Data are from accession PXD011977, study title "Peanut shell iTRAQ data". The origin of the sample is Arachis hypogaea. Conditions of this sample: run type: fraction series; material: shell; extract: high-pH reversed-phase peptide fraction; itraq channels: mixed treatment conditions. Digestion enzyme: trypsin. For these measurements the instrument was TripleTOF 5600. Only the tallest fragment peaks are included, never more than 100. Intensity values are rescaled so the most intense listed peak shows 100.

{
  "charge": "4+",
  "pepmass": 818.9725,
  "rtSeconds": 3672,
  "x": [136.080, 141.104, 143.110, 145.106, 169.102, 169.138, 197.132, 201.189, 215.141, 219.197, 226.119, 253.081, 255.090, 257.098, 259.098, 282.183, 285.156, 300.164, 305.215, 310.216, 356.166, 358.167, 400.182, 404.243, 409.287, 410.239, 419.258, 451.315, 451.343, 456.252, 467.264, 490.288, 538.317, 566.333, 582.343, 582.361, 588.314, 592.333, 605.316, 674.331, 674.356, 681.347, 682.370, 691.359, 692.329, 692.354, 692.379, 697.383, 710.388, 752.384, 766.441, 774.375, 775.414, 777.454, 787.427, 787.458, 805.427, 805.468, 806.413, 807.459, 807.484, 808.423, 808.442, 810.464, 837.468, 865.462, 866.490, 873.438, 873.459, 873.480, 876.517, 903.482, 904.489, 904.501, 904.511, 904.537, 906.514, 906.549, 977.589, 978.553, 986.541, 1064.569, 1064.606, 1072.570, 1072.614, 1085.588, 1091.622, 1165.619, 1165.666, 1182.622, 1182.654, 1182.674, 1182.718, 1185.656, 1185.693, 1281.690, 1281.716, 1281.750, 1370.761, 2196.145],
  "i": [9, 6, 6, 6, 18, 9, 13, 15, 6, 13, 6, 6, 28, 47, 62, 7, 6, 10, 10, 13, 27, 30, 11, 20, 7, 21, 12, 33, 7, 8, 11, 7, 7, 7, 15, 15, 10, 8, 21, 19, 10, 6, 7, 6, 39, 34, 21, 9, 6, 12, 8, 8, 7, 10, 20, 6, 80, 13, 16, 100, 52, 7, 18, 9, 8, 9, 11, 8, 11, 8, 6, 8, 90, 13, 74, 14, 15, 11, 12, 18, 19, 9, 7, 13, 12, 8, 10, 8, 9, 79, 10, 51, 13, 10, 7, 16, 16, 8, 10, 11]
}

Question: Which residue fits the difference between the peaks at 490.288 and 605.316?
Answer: Subtraction gives 115.028, which matches the residue mass of aspartate (D) (115.027).

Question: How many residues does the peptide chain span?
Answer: The peptide has 26 residues.

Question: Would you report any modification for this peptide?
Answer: Yes - an iTRAQ 8-plex tag on the N-terminus and an iTRAQ 8-plex tag on K26.

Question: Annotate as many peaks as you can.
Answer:
y1 +K(+304.21): 451.315
y2 +M: 582.361
y4 +PQ: 807.459
y4^2: 404.243
y5 +V: 906.549
y6 +A: 977.589
y7 +S: 1064.606
y8 +T: 1165.666
b1 +(+304.21)-N: 419.258
b2 +A: 490.288
b3 +D: 605.316
b4 +S: 692.354
b5 +I: 805.427
b6 +V: 904.501
b8 +PA: 1072.614
b9 +I: 1185.693
b11 +QG: 1370.761
b4-18: 674.331
b5-18: 787.427
a6: 876.517
internal PAI: 282.183
internal QGV: 285.156
internal IVP: 310.216
internal QGVD: 400.182
internal PAIQ: 410.239
internal PAIQG: 467.264
internal PAIQGV: 566.333
tag ion: 305.215

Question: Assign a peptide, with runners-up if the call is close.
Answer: (+304.21)-NADSIVPAIQGVDALIILTSAVPQMK(+304.21) [secure, 99%]

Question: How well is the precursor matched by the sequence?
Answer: Error -2.0 ppm vs. calculated m/z 818.9742.

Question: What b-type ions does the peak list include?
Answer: b1, b2, b3, b4, b5, b6, b8, b9 and b11.